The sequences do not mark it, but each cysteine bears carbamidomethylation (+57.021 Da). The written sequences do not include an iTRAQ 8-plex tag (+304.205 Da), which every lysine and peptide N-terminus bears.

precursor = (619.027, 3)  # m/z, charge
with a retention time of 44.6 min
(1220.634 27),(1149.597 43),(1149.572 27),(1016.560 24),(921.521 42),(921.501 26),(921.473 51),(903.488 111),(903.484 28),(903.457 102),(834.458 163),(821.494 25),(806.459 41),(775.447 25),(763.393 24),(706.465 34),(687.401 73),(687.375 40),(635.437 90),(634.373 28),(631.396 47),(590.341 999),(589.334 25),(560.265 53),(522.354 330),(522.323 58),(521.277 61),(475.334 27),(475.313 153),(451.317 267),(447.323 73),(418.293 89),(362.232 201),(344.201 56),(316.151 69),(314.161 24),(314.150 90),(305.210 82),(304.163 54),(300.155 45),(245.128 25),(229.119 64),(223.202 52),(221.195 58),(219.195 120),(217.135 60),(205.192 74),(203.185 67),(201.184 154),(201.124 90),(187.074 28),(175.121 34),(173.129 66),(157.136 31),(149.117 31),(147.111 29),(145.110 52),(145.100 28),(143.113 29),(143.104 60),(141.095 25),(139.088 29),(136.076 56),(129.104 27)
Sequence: GIDPFSLDALAK
Estimated probability: 0.99
Modified residues: only the fixed ones
Chemical formula: C71[13C]14H139N19[15N]2O24
Monoisotopic mass: 1854.0712 Da
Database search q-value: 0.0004
Neutral mass: 1854.059 Da
Peak identities: 451.317: y1, 522.354: y2, 635.437: y3, 706.465: y4, 821.494: y5, 362.232: b1, 475.313: b2, 590.341: b3, 687.401: b4, 834.458: b5, 921.501: b6, 1149.597: b8, 1220.634: b9, 903.488: b6-H2O, 1016.560: b7-H2O, 447.323: a2, 229.119: int ID, 245.128: int PF, 300.155: int LDA, 316.151: int SLD, 560.265: int PFSLD, 305.210: cleaved tag

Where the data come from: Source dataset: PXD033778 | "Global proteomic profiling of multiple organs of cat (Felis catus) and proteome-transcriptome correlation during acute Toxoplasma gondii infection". Sample origin: Felis catus. Conditions of this sample: time: 7 days post-infection. Protease used: trypsin. The peptides were measured on TripleTOF 5600.